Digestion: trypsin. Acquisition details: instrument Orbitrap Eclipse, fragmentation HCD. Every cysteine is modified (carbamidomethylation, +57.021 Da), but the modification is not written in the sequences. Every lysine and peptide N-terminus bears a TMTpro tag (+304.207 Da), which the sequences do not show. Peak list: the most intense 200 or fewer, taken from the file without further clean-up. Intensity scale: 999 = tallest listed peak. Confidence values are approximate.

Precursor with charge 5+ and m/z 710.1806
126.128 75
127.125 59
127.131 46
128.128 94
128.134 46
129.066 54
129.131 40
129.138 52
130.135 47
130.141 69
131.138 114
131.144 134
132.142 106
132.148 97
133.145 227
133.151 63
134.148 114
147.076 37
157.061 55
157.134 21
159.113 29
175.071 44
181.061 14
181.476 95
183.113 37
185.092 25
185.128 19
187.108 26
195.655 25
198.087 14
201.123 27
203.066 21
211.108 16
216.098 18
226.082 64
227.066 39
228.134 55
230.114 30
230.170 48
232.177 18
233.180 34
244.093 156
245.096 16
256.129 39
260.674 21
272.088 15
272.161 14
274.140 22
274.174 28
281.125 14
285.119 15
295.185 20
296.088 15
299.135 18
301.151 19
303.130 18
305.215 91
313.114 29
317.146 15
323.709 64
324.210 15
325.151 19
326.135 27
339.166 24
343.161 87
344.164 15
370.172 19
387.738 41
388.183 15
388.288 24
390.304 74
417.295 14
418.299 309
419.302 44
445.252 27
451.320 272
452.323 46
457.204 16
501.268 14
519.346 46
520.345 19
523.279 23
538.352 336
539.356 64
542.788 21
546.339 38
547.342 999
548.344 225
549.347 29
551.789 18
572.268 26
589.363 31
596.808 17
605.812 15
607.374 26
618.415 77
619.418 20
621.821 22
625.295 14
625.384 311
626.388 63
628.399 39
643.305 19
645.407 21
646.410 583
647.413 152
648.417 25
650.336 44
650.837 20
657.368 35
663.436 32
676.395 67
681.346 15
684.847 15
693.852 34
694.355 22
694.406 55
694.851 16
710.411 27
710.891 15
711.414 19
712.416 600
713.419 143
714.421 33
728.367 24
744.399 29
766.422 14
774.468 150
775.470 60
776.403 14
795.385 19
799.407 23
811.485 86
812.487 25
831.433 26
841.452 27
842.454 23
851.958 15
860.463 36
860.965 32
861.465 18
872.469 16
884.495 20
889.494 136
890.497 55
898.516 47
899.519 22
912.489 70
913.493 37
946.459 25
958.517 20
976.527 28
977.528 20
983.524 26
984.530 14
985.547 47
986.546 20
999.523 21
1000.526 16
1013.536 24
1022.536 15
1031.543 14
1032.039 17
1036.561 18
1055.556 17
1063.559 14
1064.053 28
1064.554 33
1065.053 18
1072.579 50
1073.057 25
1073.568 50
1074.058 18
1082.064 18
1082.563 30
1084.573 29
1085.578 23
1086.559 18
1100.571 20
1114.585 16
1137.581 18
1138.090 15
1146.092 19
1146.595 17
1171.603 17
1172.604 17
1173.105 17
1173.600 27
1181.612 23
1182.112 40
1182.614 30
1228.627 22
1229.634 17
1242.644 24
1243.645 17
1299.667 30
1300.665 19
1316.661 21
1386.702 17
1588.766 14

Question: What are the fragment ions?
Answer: 451.320: y1 +K, 538.352: y2 +S, 625.384: y3 +S, 712.416: y4 +S, 811.485: y5 +V, 898.516: y6 +S, 985.547: y7 +S, 1072.579: y8 +S, 418.299: b1 +I, 547.342: b2 +E, 646.410: b3 +V, 774.468: b4 +Q, 889.494: b5 +D, 976.527: b6 +S, 1063.559: b7 +S, 860.463: b14^2, 1031.543: b18^2, 1082.064: b19^2 +T, 1146.092: b20^2 +Q, 1181.612: b21^2 +A, 520.345: y2-18, 260.674: y2-18^2, 607.374: y3-18, 694.406: y4-18, 1055.556: y8-17, 983.524: y17-18^2, 628.399: b3-18, 872.469: b5-17, 958.517: b6-18, 851.958: b14-17^2, 1022.536: b18-18^2, 1073.057: b19-18^2, 1137.581: b20-17^2, 1316.661: b24-17^2, 390.304: a1, 519.346: a2, 618.415: a3, 147.076: int(SS-28), 157.061: int(SS-18), 157.134: int(AL-28), 159.113: int(SV-28), 175.071: int(SS), 183.113: int(LS-18), 185.092: int(PS), 185.128: int(AL), 187.108: int(SV), 198.087: int(GGT-18), 201.123: int(LS), 203.066: int(DS), 216.098: int(GGT), 228.134: int(VQ), 230.114: int(TQ), 244.093: int(QD), 256.129: int(PSA), 272.161: int(ALS), 274.140: int(TTA), 299.135: int(STQ-18), 301.151: int(TQA), 303.130: int(SGGT), 317.146: int(STQ), 343.161: int(VQD), 388.183: int(ASTQ), 572.268: int(PSASTQ), 305.215: tag ion, 126.128: reporter, 127.125: reporter, 127.131: reporter, 128.128: reporter, 128.134: reporter, 129.131: reporter, 129.138: reporter, 130.135: reporter, 130.141: reporter, 131.138: reporter, 131.144: reporter, 132.142: reporter, 132.148: reporter, 133.145: reporter, 133.151: reporter, 134.148: reporter, 245.096: int(QD) isotope, 344.164: int(VQD) isotope, 419.302: b1 isotope, 452.323: y1 isotope, 539.356: y2 isotope, 548.344: b2 isotope, 549.347: b2 2nd isotope, 619.418: a3 isotope, 626.388: y3 isotope, 647.413: b3 isotope, 648.417: b3 2nd isotope, 713.419: y4 isotope, 714.421: y4 2nd isotope, 775.470: b4 isotope, 812.487: y5 isotope, 860.965: b14^2 isotope, 861.465: b14^2 2nd isotope, 890.497: b5 isotope, 899.519: y6 isotope, 977.528: b6 isotope, 986.546: y7 isotope, 1032.039: b18^2 isotope, 1082.563: b19^2 isotope, 1138.090: b20-17^2 isotope, 1146.595: b20^2 isotope, 1182.112: b21^2 isotope, 1182.614: b21^2 2nd isotope

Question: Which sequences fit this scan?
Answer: IEVQDSSGGTTALRPSASTQALSSSVSSSK
P(correct): 99%

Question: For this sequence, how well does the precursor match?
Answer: Expected m/z 710.1807; deviation -0.1 ppm.

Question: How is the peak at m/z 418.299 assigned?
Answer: Ion: b1. m/z: 418.299. Corresponds to the first residue (I), charge 1+.